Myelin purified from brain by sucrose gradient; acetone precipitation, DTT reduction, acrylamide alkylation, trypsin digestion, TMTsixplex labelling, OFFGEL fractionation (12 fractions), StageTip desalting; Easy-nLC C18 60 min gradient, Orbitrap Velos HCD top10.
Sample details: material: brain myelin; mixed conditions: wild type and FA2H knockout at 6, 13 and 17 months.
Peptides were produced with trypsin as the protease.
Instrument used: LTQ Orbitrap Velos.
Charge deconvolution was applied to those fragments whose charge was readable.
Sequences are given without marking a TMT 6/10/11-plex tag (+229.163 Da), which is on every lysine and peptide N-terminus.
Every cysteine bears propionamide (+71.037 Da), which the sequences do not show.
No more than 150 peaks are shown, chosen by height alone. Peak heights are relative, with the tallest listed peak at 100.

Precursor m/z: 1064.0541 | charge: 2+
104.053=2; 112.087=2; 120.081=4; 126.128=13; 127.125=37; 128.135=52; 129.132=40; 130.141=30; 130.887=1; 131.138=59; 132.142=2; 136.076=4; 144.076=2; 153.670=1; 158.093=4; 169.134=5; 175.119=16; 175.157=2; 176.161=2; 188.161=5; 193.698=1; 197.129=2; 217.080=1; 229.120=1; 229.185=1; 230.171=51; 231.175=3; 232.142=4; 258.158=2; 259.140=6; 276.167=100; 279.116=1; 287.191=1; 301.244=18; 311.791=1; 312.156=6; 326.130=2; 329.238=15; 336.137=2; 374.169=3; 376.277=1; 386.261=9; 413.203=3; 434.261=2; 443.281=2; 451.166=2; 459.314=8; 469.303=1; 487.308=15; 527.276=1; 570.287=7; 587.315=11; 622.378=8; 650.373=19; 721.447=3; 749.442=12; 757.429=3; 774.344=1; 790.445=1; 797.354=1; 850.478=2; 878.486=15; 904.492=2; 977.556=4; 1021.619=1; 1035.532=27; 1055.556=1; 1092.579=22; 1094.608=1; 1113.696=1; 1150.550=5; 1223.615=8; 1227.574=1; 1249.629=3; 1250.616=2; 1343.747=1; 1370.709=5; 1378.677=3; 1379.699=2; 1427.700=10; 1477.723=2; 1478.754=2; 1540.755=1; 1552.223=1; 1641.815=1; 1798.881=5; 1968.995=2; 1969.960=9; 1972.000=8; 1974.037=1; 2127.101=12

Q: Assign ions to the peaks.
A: 175.119 = y1 +R; 276.167 = y2 +T; 587.315 = y5 +PVD; 757.429 = y7 +GL; 904.492 = y8 +F; 1035.532 = y9 +M; 1150.550 = y10 +D; 1249.629 = y11 +V; 1378.677 = y12 +E; 1477.723 = y13 +V; 1798.881 = y16 +GTY; 329.238 = b1 +V; 386.261 = b2 +G; 487.308 = b3 +T; 650.373 = b4 +Y; 749.442 = b5 +V; 878.486 = b6 +E; 977.556 = b7 +V; 1092.579 = b8 +D; 1223.615 = b9 +M; 1370.709 = b10 +F; 1427.700 = b11 +G; 158.093 = y1-NH3; 258.158 = y2-H2O; 259.140 = y2-NH3; 374.169 = y3-NH3; 570.287 = y5-NH3; 469.303 = b3-H2O; 301.244 = a1; 459.314 = a3; 622.378 = a4; 721.447 = a5; 1055.556 = precursor-NH3 2+; 2127.101 = precursor; 169.134 = internal-PV-CO; 197.129 = internal-PV; 229.120 = internal-VE; 279.116 = internal-MF; 312.156 = internal-PVD; 336.137 = internal-MFG; 413.203 = internal-PVDT; 451.166 = internal-DMFG; 104.053 = imm. M; 112.087 = imm. R-NH3; 120.081 = imm. F; 136.076 = imm. Y; 230.171 = intact tag; 126.128 = reporter; 127.125 = reporter; 128.135 = reporter; 129.132 = reporter; 130.141 = reporter; 131.138 = reporter; 132.142 = reporter isotope; 231.175 = intact tag isotope

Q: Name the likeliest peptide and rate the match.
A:
- VGTYVEVDMFGLPVDTR (prob. 99%)

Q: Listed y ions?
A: y1, y2, y5, y7, y8, y9, y10, y11, y12, y13 and y16.

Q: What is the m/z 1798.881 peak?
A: The signal at m/z 1798.881 is annotated y16: the last 16 residues (GTYVEVDMFGLPVDTR), charge 1+.